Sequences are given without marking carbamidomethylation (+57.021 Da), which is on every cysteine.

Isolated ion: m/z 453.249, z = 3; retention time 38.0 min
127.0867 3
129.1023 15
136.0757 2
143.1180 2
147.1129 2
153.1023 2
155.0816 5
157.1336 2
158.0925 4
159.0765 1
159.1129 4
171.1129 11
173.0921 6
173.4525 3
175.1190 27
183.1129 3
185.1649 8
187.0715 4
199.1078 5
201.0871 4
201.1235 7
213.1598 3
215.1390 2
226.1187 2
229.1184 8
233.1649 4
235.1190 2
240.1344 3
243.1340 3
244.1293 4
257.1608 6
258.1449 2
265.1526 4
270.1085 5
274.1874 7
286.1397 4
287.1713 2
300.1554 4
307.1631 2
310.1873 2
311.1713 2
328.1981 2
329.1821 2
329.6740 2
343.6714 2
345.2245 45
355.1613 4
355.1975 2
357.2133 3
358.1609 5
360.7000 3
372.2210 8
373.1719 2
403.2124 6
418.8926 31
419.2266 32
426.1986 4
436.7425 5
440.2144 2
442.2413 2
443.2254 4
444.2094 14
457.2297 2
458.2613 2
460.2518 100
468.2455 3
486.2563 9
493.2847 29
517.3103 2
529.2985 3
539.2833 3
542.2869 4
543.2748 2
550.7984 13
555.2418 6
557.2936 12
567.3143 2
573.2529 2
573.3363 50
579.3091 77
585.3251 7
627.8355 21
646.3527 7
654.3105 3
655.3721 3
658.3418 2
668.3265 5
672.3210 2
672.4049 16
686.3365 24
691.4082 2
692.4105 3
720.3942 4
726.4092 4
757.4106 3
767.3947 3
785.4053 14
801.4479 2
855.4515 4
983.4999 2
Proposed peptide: AEKDIEVIDAVR
Match probability: 0.99
Elemental formula: C58H100N16O21
Monoisotopic mass: 1356.7249 Da
Intensity explained: 57%
Backbone bonds with an ion: 10 of 11
Protein: D-3-phosphoglycerate dehydrogenase (serA, A0AA86DXH8)
Location: 22-33
Taxon: Sulfurospirillum multivorans
Measured neutral mass: 1356.725 Da
Order not shown by the fragments: A1-E2
Interpreted peaks: 143.1180 [AV-CO internal] | 158.0925 [y1-NH3] | 159.0765 [DA-CO internal] | 171.1129 [AV internal] | 173.0921 [a2] | 175.1190 [y1] | 185.1649 [VI-CO internal] | 187.0715 [DA internal] | 201.0871 [b2] | 201.1235 [DI-CO internal] | 213.1598 [VI internal] | 215.1390 [IE-CO internal] | 229.1184 [DI internal] | 240.1344 [EK-H2O internal] | 243.1340 [IE internal] | 244.1293 [KD internal] | 257.1608 [y2-NH3] | 258.1449 [EK internal] | 274.1874 [y2] | 286.1397 [DAV internal] | 287.1713 [y5^2] | 300.1554 [IDA internal] | 311.1713 [b3-H2O] | 328.1981 [y3-NH3] | 329.1821 [b3] | 343.6714 [b6^2] | 345.2245 [y3] | 355.1613 [EKD-H2O internal] | 357.2133 [KDI internal] | 358.1609 [DIE internal] | 373.1719 [EKD internal] | 426.1986 [b4-H2O] | 442.2413 [y4-H2O] | 443.2254 [y4-NH3] | 444.2094 [b4] | 457.2297 [DIEV internal] | 460.2518 [y4] | 486.2563 [EKDI internal] | 529.2985 [a5] | 539.2833 [b5-H2O] | 557.2936 [b5] | 573.3363 [y5] | 655.3721 [y6-NH3] | 658.3418 [a6] | 668.3265 [b6-H2O] | 672.4049 [y6] | 686.3365 [b6] | 757.4106 [a7] | 767.3947 [b7-H2O] | 785.4053 [b7] | 801.4479 [y7]

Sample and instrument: The study covers Sulfurospirillum multivorans and Sulfurospirillum cavolei NBRC 109482. Cleaved with trypsin. The instrument was Orbitrap Fusion, and the fragmentation method was HCD.